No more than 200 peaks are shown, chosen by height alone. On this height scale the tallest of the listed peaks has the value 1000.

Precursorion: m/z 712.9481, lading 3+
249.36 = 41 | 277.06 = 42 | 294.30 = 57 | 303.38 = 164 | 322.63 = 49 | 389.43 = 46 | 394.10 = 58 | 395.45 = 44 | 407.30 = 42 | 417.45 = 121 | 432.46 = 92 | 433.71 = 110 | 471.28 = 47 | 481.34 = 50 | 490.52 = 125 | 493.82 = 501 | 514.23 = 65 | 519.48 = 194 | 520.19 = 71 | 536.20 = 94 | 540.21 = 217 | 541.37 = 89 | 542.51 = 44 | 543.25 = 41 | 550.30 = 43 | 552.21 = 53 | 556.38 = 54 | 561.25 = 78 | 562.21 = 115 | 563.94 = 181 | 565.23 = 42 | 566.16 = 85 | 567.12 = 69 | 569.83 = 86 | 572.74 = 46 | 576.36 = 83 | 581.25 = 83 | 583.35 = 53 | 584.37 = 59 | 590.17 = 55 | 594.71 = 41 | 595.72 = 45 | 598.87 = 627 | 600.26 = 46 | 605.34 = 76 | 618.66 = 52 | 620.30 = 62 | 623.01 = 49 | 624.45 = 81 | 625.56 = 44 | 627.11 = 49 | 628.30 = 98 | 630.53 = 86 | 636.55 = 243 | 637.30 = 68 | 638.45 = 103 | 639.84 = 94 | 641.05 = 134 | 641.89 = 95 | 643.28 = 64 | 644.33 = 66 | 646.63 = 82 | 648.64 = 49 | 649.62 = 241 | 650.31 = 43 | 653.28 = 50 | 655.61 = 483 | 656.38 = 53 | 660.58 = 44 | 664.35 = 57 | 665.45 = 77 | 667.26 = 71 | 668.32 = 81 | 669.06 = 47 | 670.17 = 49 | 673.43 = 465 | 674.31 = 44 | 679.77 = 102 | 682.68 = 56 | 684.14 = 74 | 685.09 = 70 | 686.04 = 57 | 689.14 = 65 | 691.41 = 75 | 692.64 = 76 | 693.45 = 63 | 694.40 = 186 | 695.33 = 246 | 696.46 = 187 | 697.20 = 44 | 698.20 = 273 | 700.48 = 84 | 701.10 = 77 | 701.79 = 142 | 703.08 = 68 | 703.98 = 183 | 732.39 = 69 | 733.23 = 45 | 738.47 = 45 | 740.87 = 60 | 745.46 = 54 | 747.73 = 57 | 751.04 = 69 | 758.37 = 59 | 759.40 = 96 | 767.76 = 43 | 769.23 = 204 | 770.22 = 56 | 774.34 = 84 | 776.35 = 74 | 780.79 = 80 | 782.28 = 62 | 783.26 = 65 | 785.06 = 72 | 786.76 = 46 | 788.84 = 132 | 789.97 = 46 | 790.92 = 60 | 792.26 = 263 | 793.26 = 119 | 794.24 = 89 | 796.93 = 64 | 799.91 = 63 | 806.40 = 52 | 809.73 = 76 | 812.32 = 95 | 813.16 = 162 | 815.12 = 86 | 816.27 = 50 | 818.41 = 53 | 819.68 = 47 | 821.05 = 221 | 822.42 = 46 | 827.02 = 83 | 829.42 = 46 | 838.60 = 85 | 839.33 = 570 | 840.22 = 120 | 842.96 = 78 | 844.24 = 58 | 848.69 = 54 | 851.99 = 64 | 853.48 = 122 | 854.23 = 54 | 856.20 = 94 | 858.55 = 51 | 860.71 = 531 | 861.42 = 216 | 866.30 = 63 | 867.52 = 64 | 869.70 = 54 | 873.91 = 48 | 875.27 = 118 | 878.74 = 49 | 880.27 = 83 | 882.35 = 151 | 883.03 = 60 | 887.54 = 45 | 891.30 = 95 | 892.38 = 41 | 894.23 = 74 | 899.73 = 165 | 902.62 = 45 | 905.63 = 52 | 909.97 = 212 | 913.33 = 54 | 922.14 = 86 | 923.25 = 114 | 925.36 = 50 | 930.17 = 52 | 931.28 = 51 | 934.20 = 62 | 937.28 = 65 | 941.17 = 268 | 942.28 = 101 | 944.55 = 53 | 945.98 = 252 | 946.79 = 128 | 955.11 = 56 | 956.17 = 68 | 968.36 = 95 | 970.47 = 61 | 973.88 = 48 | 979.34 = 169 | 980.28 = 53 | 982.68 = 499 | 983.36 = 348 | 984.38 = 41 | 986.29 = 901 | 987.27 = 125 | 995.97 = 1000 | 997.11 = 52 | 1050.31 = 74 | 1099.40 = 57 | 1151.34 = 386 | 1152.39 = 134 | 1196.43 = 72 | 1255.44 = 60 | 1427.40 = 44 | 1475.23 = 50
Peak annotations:
- 561.25: y5
- 839.33: y7
- 986.29: y8
- 493.82: y8 2+
- 1099.40: y9
- 1196.43: y10
- 598.87: y10 2+
- 673.43: y11 2+
- 812.32: y13 2+
- 860.71: y14 2+
- 982.68: y16 2+
- 514.23: b5
- 643.28: b6
- 792.26: b7
- 941.17: b8
- 1151.34: b10
- 576.36: b10 2+
- 649.62: b11 2+
- 1427.40: b12
- 788.84: b13 2+
- 853.48: b14 2+
- 995.97: b17 2+
- 923.25: b8-H2O
- 793.26: b7 isotope
- 840.22: y7 isotope
- 942.28: b8 isotope
- 987.27: y8 isotope
- 1152.39: b10 isotope
Leading candidate: TAPFPEC[Methylthio]C[Methylthio]PIFEC[Methylthio]EEGVK 0.99
Error: +0.9 ppm | Share of listed intensity explained: 35% | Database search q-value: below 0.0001 | Source protein: Single domain-containing protein (BEMITA_LOCUS2904, A0A9P0F0C3) | Order not shown by the fragments: T1-A2, P3-F4, E15-V17

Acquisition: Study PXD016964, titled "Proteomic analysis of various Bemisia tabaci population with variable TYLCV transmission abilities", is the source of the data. The sample was obtained from Bemisia tabaci. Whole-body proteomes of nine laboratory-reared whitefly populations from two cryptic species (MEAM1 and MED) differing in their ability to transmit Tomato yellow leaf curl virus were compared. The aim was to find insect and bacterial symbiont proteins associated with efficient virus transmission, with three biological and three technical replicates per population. Sample details: material: whole adult insects; medium: cotton seedlings. Digestion: trypsin. The spectra were recorded on LTQ Orbitrap Velos. Low-resolution MS/MS; allow 0.5 m/z on fragment masses.